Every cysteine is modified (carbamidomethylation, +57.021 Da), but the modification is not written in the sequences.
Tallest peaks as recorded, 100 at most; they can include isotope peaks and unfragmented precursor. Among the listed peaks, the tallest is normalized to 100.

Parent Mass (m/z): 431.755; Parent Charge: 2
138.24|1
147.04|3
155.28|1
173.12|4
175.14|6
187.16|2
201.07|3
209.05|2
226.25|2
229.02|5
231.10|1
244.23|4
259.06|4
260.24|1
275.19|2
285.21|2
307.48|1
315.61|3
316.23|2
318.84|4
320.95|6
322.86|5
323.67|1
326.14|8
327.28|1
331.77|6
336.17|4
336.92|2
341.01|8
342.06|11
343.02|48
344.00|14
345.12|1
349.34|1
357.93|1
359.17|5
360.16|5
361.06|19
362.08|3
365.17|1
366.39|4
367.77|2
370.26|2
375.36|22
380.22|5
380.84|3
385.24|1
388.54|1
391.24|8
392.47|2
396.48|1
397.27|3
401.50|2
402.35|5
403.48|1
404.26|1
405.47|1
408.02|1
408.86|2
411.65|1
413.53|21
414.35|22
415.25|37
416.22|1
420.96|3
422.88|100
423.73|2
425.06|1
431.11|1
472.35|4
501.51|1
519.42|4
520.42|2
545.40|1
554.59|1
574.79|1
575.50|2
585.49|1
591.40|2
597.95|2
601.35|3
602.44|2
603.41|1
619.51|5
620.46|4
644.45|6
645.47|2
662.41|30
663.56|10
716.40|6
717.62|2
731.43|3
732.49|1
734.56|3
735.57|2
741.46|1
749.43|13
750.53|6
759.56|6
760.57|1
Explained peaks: y1 = 147.04, y3 = 391.24, y4 = 519.42, y6 = 749.43, y6^2 = 375.36, b4 = 472.35, b6 = 716.40, y6-18 = 731.43, b3-18 = 326.14, a3 = 316.23, precursor-18^2 = 422.88, y4 13C = 520.42, y6-18 13C = 732.49, y6 13C = 750.53
Peptide candidates:
1) LETKMIK (85%)
2) LTEKIMK (10%)
Mods: none
Formula: C38H71N9O11S
Monoisotopic mass: 861.4994 Da
Intensity explained: 31%
Backbone bonds with an ion: 4 of 6
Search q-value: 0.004
Protein: tRNA uridine 5-carboxymethylaminomethyl modification enzyme MnmG (mnmG, P64229)
Protein positions: 354-360
Neutral mass: 861.495 Da
Termini: one end was not made by the enzyme
Order taken from the database: E2-T3, M5-I6

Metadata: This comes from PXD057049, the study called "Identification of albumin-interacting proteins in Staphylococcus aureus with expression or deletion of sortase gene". The analysed material came from Staphylococcus aureus. Conditions of this sample: genotype: wild type; treatment: albumin bait; extract: albumin pull-down. Cleavage enzyme: trypsin. The fragmentation method was CID, and the measurements were made on LTQ Orbitrap Elite. Fragment tolerance: 0.5 m/z.